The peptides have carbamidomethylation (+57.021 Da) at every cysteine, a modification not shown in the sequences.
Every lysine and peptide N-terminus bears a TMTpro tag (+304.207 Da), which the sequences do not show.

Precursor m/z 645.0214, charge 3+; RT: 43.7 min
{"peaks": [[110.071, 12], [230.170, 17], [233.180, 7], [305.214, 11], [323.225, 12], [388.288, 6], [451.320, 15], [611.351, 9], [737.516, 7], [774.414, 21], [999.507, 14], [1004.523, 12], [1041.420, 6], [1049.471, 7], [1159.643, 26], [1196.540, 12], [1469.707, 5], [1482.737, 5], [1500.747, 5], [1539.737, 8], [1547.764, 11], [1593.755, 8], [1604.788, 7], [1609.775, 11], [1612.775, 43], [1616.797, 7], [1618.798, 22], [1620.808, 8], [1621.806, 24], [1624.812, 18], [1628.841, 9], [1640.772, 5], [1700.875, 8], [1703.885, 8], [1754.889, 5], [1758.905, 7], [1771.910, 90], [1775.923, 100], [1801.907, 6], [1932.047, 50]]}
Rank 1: KFCDYCK
How sure: confident, 99%
Modified residues: only the fixed ones
Formula: C68[13C]21H140N14[15N]6O22S2
Calculated monoisotopic mass: 1932.0419 Da
Error: +0.2 ppm
Explained intensity: 17%
Bonds covered: 5 of 6
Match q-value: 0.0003
Species: Rattus norvegicus
Observed mass: 1932.042 Da
Ion assignments:
- 305.214: intact tag
- 451.320: y1+
- 611.351: y2+
- 737.516: b1+
- 774.414: y3+
- 1049.471: y5+
- 1159.643: b4+
- 1196.540: y6+
- 1482.737: b6+

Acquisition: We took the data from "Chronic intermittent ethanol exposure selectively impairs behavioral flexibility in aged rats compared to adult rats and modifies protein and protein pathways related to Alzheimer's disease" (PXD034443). Source species: Rattus norvegicus. Sample details: material: hippocampus; time: young adult (8 weeks old at start); tmt mix: ethanol gavage and water gavage rats; fraction: 15. Cleavage enzyme: trypsin. Spectra were acquired on Q Exactive HF.